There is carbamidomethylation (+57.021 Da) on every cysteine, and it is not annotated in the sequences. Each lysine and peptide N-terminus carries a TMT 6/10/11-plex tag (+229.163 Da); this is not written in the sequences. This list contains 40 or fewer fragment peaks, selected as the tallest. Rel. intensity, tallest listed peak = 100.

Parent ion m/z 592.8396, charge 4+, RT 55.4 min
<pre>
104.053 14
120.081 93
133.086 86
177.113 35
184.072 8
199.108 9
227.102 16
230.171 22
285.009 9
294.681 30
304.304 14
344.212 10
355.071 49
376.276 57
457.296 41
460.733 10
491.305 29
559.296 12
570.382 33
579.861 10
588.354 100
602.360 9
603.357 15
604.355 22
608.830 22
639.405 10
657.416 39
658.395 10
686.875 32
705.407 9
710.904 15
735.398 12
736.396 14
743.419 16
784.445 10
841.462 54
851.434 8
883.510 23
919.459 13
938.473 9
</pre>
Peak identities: none
Candidate: unknown
Neutral mass: 2367.329 Da

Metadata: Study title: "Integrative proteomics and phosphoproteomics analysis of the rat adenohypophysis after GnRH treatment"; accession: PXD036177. The origin of the sample is Rattus norvegicus. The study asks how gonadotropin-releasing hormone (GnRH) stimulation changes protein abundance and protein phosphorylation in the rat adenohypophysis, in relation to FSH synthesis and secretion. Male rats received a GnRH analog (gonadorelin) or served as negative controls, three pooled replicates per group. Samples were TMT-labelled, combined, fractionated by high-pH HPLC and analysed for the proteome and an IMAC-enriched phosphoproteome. The sample: material: adenohypophysis; multiplexed conditions: negative control and GnRH (gonadorelin) treated. The digesting enzyme was trypsin. The instrument was Q Exactive HF, and the fragmentation method was HCD.